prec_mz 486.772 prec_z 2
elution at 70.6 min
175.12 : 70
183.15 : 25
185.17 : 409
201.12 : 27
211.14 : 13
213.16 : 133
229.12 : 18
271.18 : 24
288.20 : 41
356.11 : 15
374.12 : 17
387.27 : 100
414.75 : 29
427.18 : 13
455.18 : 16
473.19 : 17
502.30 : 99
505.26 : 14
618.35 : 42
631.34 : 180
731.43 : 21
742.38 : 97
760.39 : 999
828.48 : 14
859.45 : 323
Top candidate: IVEEDVLR (low); alternatively IVEEDVIR (low)
The sequence fits with Ile and with Leu.
Precursor neutral mass: 971.529 Da
Ions assigned (best match): y1+ (175.12); a2+ (185.17); internal VE-CO (201.12); b2+ (213.16); internal VE (229.12); y2-NH3+ (271.18); y2+ (288.20); internal EED-H2O (356.11); internal EED (374.12); y3+ (387.27); internal VEED (473.19); y4+ (502.30); y5+ (631.34); y6-H2O+ (742.38); y6+ (760.39); y7+ (859.45)

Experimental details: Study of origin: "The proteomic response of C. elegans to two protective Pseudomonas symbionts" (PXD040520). Sample organism: Caenorhabditis elegans. The sample: material: whole body; genotype: wild type; treatment: Pseudomonas lurida MYb11; time: 12 h post L4 (young adult); medium: peptone-free medium plates. Proteolysis: trypsin. Instrument used: Orbitrap Fusion Lumos. Fragmentation used: HCD.